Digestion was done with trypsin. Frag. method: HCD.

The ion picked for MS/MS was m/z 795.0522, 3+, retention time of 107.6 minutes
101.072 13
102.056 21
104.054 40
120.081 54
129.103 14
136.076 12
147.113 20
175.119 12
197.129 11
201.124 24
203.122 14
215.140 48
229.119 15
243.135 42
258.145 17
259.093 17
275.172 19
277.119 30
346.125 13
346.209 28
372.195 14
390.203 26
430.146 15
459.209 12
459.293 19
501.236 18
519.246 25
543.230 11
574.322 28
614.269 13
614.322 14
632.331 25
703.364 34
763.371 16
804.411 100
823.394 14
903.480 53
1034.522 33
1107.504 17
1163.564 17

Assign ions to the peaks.
147.113 [y1 +K]; 275.172 [y2 +Q]; 346.209 [y3 +A]; 459.293 [y4 +L]; 574.322 [y5 +D]; 703.364 [y6 +E]; 804.411 [y7 +T]; 903.480 [y8 +V]; 1034.522 [y9 +M]; 1163.564 [y10 +E]; 243.135 [b2 +EI]; 390.203 [b3 +F]; 519.246 [b4 +E]; 632.331 [b5 +L]; 763.371 [b6 +M]; 1107.504 [b9 +QTD]; 129.103 [y1-H2O]; 258.145 [y2-NH3]; 372.195 [b3-H2O]; 501.236 [b4-H2O]; 614.322 [b5-H2O]; 102.056 [a1]; 215.140 [a2]; 201.124 [internal-VT]; 229.119 [internal-DL]; 277.119 [internal-FE]; 346.125 [internal-TED]; 459.209 [internal-TDLE]; 101.072 [immonium Q]; 104.054 [immonium M]; 120.081 [immonium F]

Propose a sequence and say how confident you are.
EIFELMQTDLEMVTEDLAQK
How sure: 0.99

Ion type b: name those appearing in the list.
b2, b3, b4, b5, b6 and b9.

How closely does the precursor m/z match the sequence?
The theoretical m/z is 795.0518, which gives an error of +0.5 ppm.